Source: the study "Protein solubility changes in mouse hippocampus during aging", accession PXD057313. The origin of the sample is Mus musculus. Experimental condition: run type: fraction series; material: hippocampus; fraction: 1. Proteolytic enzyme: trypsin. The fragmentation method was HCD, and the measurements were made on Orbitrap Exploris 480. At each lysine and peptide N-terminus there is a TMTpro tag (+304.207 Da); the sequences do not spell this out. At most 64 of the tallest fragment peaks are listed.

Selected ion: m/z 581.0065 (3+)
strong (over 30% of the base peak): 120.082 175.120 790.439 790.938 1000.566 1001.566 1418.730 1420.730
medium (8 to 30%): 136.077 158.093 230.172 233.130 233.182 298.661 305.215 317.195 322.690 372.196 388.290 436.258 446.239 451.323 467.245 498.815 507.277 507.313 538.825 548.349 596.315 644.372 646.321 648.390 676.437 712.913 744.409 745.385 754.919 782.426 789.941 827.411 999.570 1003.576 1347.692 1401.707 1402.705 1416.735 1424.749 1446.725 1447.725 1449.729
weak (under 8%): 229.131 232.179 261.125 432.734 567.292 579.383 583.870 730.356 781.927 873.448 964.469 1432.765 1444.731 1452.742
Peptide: MKQVAEEAAR
Posterior probability: 99%
Modified residues: only the fixed ones
Mass error: +7.3 ppm
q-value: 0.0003
From protein: Plectin (Plec, Q9QXS1)
Neutral mass: 1739.998 Da
Residues the ladder does not order: none
Assigned peaks:
  175.120 y1
  317.195 y3
  305.215 tag ion
  446.239 y4
  498.815 b3^2
  158.093 y1-NH3
  646.321 y6
  712.913 b7^2
  436.258 b1
  648.390 b6^2
  745.385 y7
  548.349 b4^2
  644.372 y9-H2O^2
  873.448 y8
  583.870 b5^2
  229.131 y2-NH3